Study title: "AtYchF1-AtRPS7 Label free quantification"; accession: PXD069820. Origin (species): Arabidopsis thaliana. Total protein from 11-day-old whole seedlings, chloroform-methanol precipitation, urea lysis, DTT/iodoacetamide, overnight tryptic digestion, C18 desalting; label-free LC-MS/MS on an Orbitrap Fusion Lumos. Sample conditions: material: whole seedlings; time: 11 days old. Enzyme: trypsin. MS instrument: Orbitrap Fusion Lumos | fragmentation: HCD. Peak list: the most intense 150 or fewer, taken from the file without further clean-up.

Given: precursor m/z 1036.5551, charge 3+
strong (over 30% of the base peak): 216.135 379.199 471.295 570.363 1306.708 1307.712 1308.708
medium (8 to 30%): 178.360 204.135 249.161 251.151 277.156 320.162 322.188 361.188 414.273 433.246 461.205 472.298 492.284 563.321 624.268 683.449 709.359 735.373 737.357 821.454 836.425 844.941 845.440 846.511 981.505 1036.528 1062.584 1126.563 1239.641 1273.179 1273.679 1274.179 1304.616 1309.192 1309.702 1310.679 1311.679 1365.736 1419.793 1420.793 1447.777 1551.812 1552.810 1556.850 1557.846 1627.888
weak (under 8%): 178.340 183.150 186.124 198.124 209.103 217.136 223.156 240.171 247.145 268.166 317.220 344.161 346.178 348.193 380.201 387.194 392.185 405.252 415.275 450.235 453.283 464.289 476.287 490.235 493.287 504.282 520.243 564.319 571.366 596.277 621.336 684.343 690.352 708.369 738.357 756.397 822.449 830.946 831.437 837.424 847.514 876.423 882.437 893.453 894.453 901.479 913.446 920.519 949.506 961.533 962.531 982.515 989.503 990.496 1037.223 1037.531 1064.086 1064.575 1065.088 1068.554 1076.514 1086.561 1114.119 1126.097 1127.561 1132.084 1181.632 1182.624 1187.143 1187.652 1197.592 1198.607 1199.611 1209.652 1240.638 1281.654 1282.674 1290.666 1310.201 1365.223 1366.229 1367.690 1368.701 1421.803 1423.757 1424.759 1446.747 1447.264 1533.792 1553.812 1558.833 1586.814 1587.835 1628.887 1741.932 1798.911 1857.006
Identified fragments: y2 +GK (204.135) | y3 +I (317.220) | y4 +P (414.273) | y5 +G (471.295) | y6 +V (570.363) | y7 +L (683.449) | y8 +Y (846.511) | y9 +D (961.533) | y10 +T (1062.584) | y11 +F (1209.652) | y12 +P (1306.708) | y13 +L (1419.793) | y14 +H (1556.850) | y15 +A (1627.888) | y20++ (1064.086) | y22++ +FV (1187.143) | y24++ +GD (1273.179) | y26++ +LA (1365.223) | b2 +SK (216.135) | b3 +Y (379.199) | b4 +L (492.284) | b5 +A (563.321) | b7 +GD (735.373) | b8 +F (882.437) | b9 +V (981.505) | b11 +SL (1181.632) | b13 +AD (1367.690) | b13++ (684.343) | b15 +LA (1551.812) | b16++ +H (844.941) | b17++ +L (901.479) | y2-H2O (186.124) | b2-H2O (198.124) | b3-H2O (361.188) | b15-H2O (1533.792) | b16-NH3++ (836.425) | b24-NH3++ (1310.679) | a4 (464.289) | int AH (209.103) | int HL-CO (223.156) | int FV (247.145) | int YL-CO (249.161) | int HL (251.151) | int GPI (268.166) | int YL (277.156) | int LAH (322.188) | int PFT (346.178) | int YLA (348.193) | int DYL (392.185) | int KYL (405.252) | int YLVG (433.246) | int PFTD (461.205) | int KYLA (476.287) | int PFTDY (624.268) | int PFTDYL (737.357) | b2 13C (217.136) | b3 13C (380.201) | y4 13C (415.275) | y5 13C (472.298) | b4 13C (493.287) | y6 13C (571.366) | int PFTDYL 13C (738.357) | b16++ 13C (845.440) | y8 13C (847.514) | y9 13C (962.531) | b9 13C (982.515) | y22++ 13C (1187.652) | y24++ 13C (1273.679) | y24++ 13C2 (1274.179) | y12 13C (1307.712) | y12 13C2 (1308.708) | y12 13C3 (1309.702) | y26++ 13C (1365.736) | y26++ 13C2 (1366.229) | b13 13C (1368.701) | y13 13C (1420.793) | y13 13C2 (1421.803) | b15 13C (1552.810) | b15 13C2 (1553.812) | y14 13C (1557.846) | y15 13C (1628.887)
Candidate peptides:
* SKYLAGDFVSLADLAHLPFTDYLVGPIGK, confident
PTMs: none
Formula: C147H223N33O41
Calculated monoisotopic mass: 3106.6379 Da
Error: +1.8 ppm
Matched intensity: 72%
Bonds covered: 23 of 28
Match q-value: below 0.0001
Protein: Glutathione S-transferase F9 (GSTF9, O80852)
Protein positions: 153-181
Protein's organism: Arabidopsis thaliana
Measured neutral mass: 3106.643 Da
Order taken from the database: S1-K2, G6-D7, S10-L11, A12-D13, G28-K29